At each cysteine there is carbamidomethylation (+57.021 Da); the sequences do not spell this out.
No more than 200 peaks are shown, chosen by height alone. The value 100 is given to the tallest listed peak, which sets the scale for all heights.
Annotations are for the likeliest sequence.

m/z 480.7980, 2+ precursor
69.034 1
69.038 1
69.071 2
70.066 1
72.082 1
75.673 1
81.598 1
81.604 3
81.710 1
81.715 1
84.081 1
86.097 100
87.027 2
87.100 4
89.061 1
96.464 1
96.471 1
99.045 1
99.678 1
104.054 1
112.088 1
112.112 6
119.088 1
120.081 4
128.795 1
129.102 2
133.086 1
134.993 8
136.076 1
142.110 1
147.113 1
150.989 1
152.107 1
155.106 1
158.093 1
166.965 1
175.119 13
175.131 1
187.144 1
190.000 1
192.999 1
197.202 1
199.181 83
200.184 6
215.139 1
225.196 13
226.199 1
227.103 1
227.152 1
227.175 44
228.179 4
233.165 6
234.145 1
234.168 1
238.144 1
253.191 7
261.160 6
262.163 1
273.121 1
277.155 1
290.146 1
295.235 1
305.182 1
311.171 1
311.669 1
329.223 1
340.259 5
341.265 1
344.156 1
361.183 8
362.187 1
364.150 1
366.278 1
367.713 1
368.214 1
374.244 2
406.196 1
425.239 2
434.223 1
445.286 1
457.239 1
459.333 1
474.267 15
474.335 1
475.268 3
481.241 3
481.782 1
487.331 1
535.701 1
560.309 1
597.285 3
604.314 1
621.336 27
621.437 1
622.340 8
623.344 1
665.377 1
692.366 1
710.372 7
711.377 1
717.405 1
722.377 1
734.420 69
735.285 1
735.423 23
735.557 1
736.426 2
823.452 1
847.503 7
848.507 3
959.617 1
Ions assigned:
mz,ion
86.10,immonium L/I
87.10,immonium L/I M+1
112.09,immonium R-NH3
120.08,immonium F
158.09,y1-NH3
175.12,y1
199.18,a2
200.18,a2 M+1
227.18,b2
228.18,b2 M+1
233.17,LF-CO internal
234.17,LF-CO internal M+1
261.16,LF internal
262.16,LF internal M+1
273.12,y2-NH3
290.15,y2
311.17,y5²⁺
340.26,b3
341.27,b3 M+1
344.16,y3-NH3
361.18,y3
362.19,y3 M+1
367.71,y6²⁺
368.21,y6²⁺ M+1
374.24,ILF internal
457.24,y4-NH3
459.33,a4
474.27,y4
475.27,y4 M+1
487.33,b4
604.31,y5-NH3
621.34,y5
622.34,y5 M+1
623.34,y5 M+2
734.42,y6
735.42,y6 M+1
736.43,y6 M+2
847.50,y7
848.51,y7 M+1
Peptide call: LILFLADR
Match confidence: toss-up
Close rivals: IILFLADR (toss-up)
Observed mass: 959.581 Da

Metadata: The study's record names Caenorhabditis briggsae and Pristionchus pacificus. Sample details: material: whole animals (gravid adults); genotype: wild type; treatment: IgG control (rabbit IgG); time: adult; extract: immunoprecipitation. Proteins were digested with trypsin. Spectra were acquired by HCD fragmentation; the instrument was Q Exactive Plus.